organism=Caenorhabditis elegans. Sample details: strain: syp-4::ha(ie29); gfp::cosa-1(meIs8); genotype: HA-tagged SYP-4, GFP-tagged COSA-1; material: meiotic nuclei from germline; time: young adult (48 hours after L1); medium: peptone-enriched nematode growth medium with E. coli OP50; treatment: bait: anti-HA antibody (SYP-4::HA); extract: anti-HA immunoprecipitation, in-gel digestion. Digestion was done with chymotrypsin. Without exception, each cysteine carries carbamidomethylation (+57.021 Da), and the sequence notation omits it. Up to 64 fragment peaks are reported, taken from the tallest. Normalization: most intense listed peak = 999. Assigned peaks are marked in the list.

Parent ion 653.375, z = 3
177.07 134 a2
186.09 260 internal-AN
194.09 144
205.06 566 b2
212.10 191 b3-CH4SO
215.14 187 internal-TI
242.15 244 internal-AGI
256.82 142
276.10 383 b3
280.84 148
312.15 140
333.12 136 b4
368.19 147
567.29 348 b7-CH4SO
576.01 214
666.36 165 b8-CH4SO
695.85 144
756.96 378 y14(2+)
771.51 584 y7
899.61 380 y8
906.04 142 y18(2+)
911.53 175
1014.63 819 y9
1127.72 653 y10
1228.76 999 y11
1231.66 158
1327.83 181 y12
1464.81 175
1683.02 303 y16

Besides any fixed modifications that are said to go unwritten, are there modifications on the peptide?
Yes, it carries oxidation on M1.

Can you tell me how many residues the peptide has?
It contains 19 residues.

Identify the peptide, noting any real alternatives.
- M(+15.99)GAGIANVTIDKGIRTVLL	99%